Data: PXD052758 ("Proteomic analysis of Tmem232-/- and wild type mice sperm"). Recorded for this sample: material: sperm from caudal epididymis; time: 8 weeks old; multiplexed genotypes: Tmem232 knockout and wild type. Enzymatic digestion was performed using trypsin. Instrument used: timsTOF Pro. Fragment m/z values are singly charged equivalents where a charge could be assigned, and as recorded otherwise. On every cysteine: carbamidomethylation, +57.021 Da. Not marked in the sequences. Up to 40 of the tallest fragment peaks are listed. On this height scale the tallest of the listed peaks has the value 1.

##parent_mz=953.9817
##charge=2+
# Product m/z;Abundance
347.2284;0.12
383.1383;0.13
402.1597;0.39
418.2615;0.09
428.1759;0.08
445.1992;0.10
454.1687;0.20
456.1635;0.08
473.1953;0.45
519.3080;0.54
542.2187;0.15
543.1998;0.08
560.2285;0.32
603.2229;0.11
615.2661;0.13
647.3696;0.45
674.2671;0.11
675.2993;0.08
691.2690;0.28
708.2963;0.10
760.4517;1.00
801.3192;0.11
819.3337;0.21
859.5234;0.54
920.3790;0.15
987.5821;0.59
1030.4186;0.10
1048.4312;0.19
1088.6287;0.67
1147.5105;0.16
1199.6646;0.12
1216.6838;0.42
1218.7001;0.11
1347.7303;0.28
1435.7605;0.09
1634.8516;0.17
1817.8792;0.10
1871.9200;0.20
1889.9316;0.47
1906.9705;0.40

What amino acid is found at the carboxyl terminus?
It is lysine (K).

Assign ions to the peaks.
347.2284 -> y(3)+; 402.1597 -> b(4)+; 418.2615 -> y(4)+; 445.1992 -> a(5)+; 456.1635 -> b(5)-NH3+; 473.1953 -> b(5)+; 519.3080 -> y(5)+; 542.2187 -> b(6)-H2O+; 543.1998 -> b(6)-NH3+; 560.2285 -> b(6)+; 647.3696 -> y(6)+; 691.2690 -> b(7)+; 760.4517 -> y(7)+; 801.3192 -> b(8)-H2O+; 819.3337 -> b(8)+; 859.5234 -> y(8)+; 920.3790 -> b(9)+; 987.5821 -> y(9)+; 1030.4186 -> b(10)-H2O+; 1048.4312 -> b(10)+; 1088.6287 -> y(10)+; 1147.5105 -> b(11)+; 1199.6646 -> y(11)-NH3+; 1216.6838 -> y(11)+; 1347.7303 -> y(12)+; 1817.8792 -> y(17)-H2O+

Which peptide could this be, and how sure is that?
ASDQASMQTQVLQTASLK
Match confidence: almost certain, 99%
Other possibilities: none

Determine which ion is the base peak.
At m/z 760.4517 the ion is y(7)+, which denotes the last 7 residues (LQTASLK), charge 1+.

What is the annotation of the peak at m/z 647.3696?
The identity of the m/z 647.3696 peak is y(6)+: the last 6 residues (QTASLK), charge 1+.